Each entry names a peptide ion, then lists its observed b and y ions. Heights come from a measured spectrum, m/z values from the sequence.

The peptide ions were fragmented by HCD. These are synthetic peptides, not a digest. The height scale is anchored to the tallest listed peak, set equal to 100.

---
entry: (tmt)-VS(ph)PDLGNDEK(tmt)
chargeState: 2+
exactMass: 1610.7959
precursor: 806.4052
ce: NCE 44
mz: [329.239, 376.276, 505.318, 620.345, 708.317, 734.388, 791.410, 904.494, 1019.521, 1116.573]
ab: [100, 90, 93, 17, 4, 10, 22, 22, 5, 12]
label: ["b(1)", "y(1)", "y(2)", "y(3)", "b(4)", "y(4)", "y(5)", "y(6)", "y(7)", "y(8)"]

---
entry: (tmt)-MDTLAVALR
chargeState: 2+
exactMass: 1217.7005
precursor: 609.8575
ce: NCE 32
mz: [175.119, 288.203, 359.240, 361.211, 458.309, 476.238, 529.346, 577.285, 642.430, 690.369, 743.477, 761.406, 858.504, 860.475, 931.512, 1044.596]
ab: [100, 13, 7, 23, 6, 75, 10, 17, 10, 31, 77, 89, 37, 59, 79, 27]
label: ["y(1)", "y(2)", "y(3)", "b(1)", "y(4)", "b(2)", "y(5)", "b(3)", "y(6)", "b(4)", "y(7)", "b(5)", "y(8)", "b(6)", "b(7)", "b(8)"]

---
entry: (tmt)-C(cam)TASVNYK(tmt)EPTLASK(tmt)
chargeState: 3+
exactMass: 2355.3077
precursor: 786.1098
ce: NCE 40
mz: [376.276, 390.201, 463.308, 491.249, 534.345, 562.286, 647.429, 649.318, 666.419, 691.879, 747.950, 748.386, 756.400, 804.926, 845.529, 854.506, 855.450, 862.429, 911.992, 933.540, 974.572, 1025.492, 1494.893, 1511.793, 1709.893]
ab: [51, 52, 55, 34, 47, 42, 26, 71, 7, 28, 8, 21, 33, 9, 100, 3, 10, 49, 4, 5, 19, 19, 3, 3, 2]
label: ["y(1)", "b(1)", "y(2)", "b(2)", "y(3)", "b(3)", "y(4)", "b(4)", "y(8)++", "b(8)++", "y(9)++", "b(5)", "b(9)++", "b(10)++", "y(6)", "y(11)++", "b(11)++", "b(6)", "b(12)++", "y(13)++", "y(7)", "b(7)", "y(9)", "b(9)", "b(11)"]

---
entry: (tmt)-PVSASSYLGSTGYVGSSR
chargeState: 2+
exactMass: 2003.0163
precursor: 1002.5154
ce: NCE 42
mz: [175.119, 262.151, 327.223, 349.183, 406.204, 426.291, 505.273, 513.323, 584.361, 668.336, 671.393, 725.358, 758.425, 826.405, 913.437, 921.488, 970.459, 1034.572, 1083.543, 1091.593, 1246.606, 1333.638, 1336.695, 1420.670, 1491.707, 1499.758, 1578.740, 1829.912]
ab: [85, 20, 14, 14, 37, 100, 22, 99, 42, 9, 40, 30, 59, 13, 8, 41, 21, 22, 12, 13, 8, 7, 4, 10, 7, 3, 12, 5]
label: ["y(1)", "y(2)", "b(1)", "y(3)", "y(4)", "b(2)", "y(5)", "b(3)", "b(4)", "y(6)", "b(5)", "y(7)", "b(6)", "y(8)", "y(9)", "b(7)", "y(10)", "b(8)", "y(11)", "b(9)", "y(12)", "y(13)", "b(12)", "y(14)", "y(15)", "b(13)", "y(16)", "b(17)"]

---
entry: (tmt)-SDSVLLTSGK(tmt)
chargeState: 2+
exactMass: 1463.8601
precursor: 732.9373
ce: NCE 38
mz: [317.202, 376.276, 432.229, 433.297, 519.261, 520.329, 618.330, 621.377, 731.414, 734.461, 844.498, 847.545, 945.545, 1032.578, 1033.646, 1148.672]
ab: [15, 53, 91, 34, 58, 51, 91, 76, 100, 59, 47, 44, 14, 4, 22, 4]
label: ["b(1)", "y(1)", "b(2)", "y(2)", "b(3)", "y(3)", "b(4)", "y(4)", "b(5)", "y(5)", "b(6)", "y(6)", "b(7)", "b(8)", "y(8)", "y(9)"]

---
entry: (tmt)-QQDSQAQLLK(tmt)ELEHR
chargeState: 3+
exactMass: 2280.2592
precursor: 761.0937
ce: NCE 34
mz: [175.119, 312.178, 358.229, 486.287, 554.305, 601.314, 683.347, 688.346, 697.919, 733.438, 799.967, 816.405, 840.983, 864.488, 887.442, 898.497, 985.552, 1015.501, 1040.605, 1054.081, 1128.585, 1153.689, 1241.669]
ab: [100, 63, 34, 18, 16, 47, 11, 13, 11, 8, 8, 16, 13, 16, 29, 8, 13, 24, 11, 11, 8, 8, 13]
label: ["y(1)", "y(2)", "b(1)", "b(2)", "y(4)", "b(3)", "y(5)", "b(4)", "y(9)++", "y(10)++", "b(10)++", "b(5)", "y(12)++", "b(11)++", "b(6)", "y(13)++", "b(13)++", "b(7)", "y(6)", "b(14)++", "b(8)", "y(7)", "b(9)"]

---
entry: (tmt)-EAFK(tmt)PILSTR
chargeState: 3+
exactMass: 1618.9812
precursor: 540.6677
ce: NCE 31
mz: [175.119, 359.213, 430.250, 467.792, 476.283, 516.318, 522.342, 572.860, 577.318, 595.877, 629.402, 631.395, 672.918, 686.420, 723.442]
ab: [100, 11, 7, 60, 5, 4, 20, 49, 5, 13, 50, 38, 39, 30, 42]
label: ["y(1)", "b(1)", "b(2)", "b(4)++", "y(4)", "b(5)++", "y(7)++", "b(6)++", "b(3)", "y(8)++", "b(7)++", "y(9)++", "b(8)++", "y(6)", "b(9)++"]

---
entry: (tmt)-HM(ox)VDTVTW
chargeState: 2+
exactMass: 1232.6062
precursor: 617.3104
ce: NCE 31
mz: [205.097, 306.145, 364.684, 367.229, 415.207, 464.742, 506.261, 514.265, 613.333, 728.360, 829.408, 928.476, 1029.524]
ab: [73, 100, 65, 19, 78, 4, 15, 18, 21, 47, 92, 82, 22]
label: ["y(1)", "y(2)", "b(4)++", "b(1)", "b(5)++", "b(6)++", "y(4)", "b(2)", "b(3)", "b(4)", "b(5)", "b(6)", "b(7)"]

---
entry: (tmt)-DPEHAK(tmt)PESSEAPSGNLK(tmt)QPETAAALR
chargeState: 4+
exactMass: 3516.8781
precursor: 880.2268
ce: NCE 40
mz: [175.119, 288.203, 345.197, 354.679, 359.240, 430.277, 442.250, 501.314, 562.323, 568.827, 571.292, 602.362, 657.391, 681.875, 708.351, 713.933, 725.391, 731.405, 768.907, 779.389, 799.465, 828.457, 833.428, 854.797, 868.946, 891.507, 897.483, 913.840, 927.026, 937.519, 956.516, 972.848, 991.547, 1006.531, 1035.063, 1046.521, 1058.570, 1077.568, 1078.579, 1136.646, 1191.627, 1313.774, 1509.293, 1782.007]
ab: [44, 3, 100, 2, 6, 6, 4, 6, 1, 46, 24, 19, 7, 10, 23, 4, 4, 4, 3, 19, 3, 65, 19, 6, 14, 18, 7, 3, 11, 5, 24, 3, 4, 4, 3, 6, 8, 3, 8, 7, 19, 6, 3, 4]
label: ["y(1)", "y(2)", "b(1)", "b(4)++", "y(3)", "y(4)", "b(2)", "y(5)", "y(14)+++", "b(6)++", "b(3)", "y(6)", "y(10)++", "b(8)++", "b(4)", "y(11)++", "b(9)++", "y(7)", "b(10)++", "b(5)", "y(13)++", "y(8)", "b(11)++", "b(18)+++", "b(12)++", "y(15)++", "b(19)+++", "y(22)+++", "y(16)++", "y(23)+++", "y(9)", "b(21)+++", "y(17)++", "b(22)+++", "y(18)++", "b(16)++", "y(26)+++", "b(25)+++", "y(19)++", "b(6)", "y(21)++", "y(10)", "b(22)++", "y(15)"]

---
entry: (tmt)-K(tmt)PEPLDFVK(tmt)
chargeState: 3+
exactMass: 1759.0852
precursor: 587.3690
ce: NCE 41
mz: [294.218, 342.744, 376.276, 407.265, 455.792, 474.292, 475.344, 512.334, 569.847, 587.428, 622.413, 643.381, 684.481, 692.916, 737.440, 813.523, 850.524, 947.576, 1023.660, 1076.619, 1138.687, 1173.672, 1285.756]
ab: [33, 6, 74, 65, 25, 2, 38, 10, 100, 39, 66, 13, 1, 4, 42, 12, 12, 39, 2, 3, 13, 29, 3]
label: ["b(1)++", "b(2)++", "y(1)", "b(3)++", "b(4)++", "y(6)++", "y(2)", "b(5)++", "b(6)++", "b(1)", "y(3)", "b(7)++", "b(2)", "b(8)++", "y(4)", "b(3)", "y(5)", "y(6)", "b(5)", "y(7)", "b(6)", "y(8)", "b(7)"]

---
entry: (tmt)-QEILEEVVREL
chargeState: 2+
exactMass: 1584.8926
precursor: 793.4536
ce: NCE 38
mz: [132.102, 261.145, 358.229, 417.246, 487.271, 516.314, 600.355, 615.382, 663.385, 713.440, 727.906, 744.425, 842.482, 873.468, 971.525, 986.552, 1070.593, 1099.636, 1169.661, 1228.678]
ab: [3, 4, 75, 20, 100, 13, 72, 43, 57, 54, 27, 42, 62, 23, 85, 33, 40, 33, 12, 38]
label: ["y(1)", "y(2)", "b(1)", "y(3)", "b(2)", "y(4)", "b(3)", "y(5)", "b(9)++", "b(4)", "b(10)++", "y(6)", "b(5)", "y(7)", "b(6)", "y(8)", "b(7)", "y(9)", "b(8)", "y(10)"]

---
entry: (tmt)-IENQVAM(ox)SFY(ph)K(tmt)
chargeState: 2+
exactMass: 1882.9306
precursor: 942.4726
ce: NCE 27
mz: [343.254, 376.276, 472.297, 586.340, 619.305, 714.398, 766.374, 813.467, 853.406, 884.504, 1000.441, 1031.539, 1071.478, 1170.547, 1412.648, 1508.669, 1541.691]
ab: [86, 59, 88, 37, 39, 76, 28, 100, 62, 67, 27, 26, 53, 15, 15, 9, 10]
label: ["b(1)", "y(1)", "b(2)", "b(3)", "y(2)", "b(4)", "y(3)", "b(5)", "y(4)", "b(6)", "y(5)", "b(7)", "y(6)", "y(7)", "y(9)", "b(10)", "y(10)"]

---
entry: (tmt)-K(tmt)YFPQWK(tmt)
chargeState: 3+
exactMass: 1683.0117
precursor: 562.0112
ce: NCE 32
mz: [294.218, 375.749, 376.276, 394.237, 449.284, 561.839, 562.355, 690.414, 787.466, 897.560]
ab: [1, 4, 2, 2, 12, 6, 100, 1, 8, 2]
label: ["b(1)++", "b(2)++", "y(1)", "y(4)++", "b(3)++", "b(5)++", "y(2)", "y(3)", "y(4)", "b(3)"]

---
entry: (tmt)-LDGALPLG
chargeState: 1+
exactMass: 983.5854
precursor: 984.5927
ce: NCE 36
mz: [286.176, 343.254, 399.260, 458.281, 515.303, 586.340, 699.424, 796.477, 909.561]
ab: [6, 10, 1, 28, 31, 100, 33, 2, 1]
label: ["y(3)", "b(1)", "y(4)", "b(2)", "b(3)", "b(4)", "b(5)", "b(6)", "b(7)"]